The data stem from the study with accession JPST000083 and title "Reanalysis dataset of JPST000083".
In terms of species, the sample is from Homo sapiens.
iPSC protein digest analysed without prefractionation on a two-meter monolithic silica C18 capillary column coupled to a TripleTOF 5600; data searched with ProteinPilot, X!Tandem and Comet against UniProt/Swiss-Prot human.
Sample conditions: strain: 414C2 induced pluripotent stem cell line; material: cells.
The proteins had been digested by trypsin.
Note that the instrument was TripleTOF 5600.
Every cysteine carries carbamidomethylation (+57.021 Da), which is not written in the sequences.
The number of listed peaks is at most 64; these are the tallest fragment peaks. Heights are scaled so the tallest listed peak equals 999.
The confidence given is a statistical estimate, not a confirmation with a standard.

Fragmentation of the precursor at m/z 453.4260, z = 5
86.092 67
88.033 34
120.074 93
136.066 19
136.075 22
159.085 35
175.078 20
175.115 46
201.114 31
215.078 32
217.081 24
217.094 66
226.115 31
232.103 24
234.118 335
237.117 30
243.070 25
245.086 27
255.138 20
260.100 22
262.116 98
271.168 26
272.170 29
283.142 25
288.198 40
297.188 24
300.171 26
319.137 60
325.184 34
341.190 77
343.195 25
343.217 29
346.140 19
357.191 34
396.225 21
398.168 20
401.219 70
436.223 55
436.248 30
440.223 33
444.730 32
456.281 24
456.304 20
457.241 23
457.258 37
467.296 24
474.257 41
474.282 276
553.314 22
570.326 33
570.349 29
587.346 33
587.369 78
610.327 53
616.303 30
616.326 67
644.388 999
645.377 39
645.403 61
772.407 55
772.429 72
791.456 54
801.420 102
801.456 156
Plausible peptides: {"GPAVGIDLGTTYSCVGVFQHGK": "90%"}
Mods: only the fixed ones
Molecular formula: C100H155N27O31S
Error: -7.4 ppm
Matched intensity: 9%
Backbone bonds with an ion: 7 of 21
Source protein: Heat shock cognate 71 kDa protein (HSPA8, P11142)
Protein positions: 4-25
Taxon: Homo sapiens
Residues the ladder does not order: G1-A3, G5-D7, L8-C14, G16-V17, F18-Q19, H20-K22
Fragment annotation: y3 (341.19); y5 (616.33); y7 (772.41); y8^2 (436.25); b3 (226.12); b4 (325.18); b7 (610.33); Y immonium (136.08)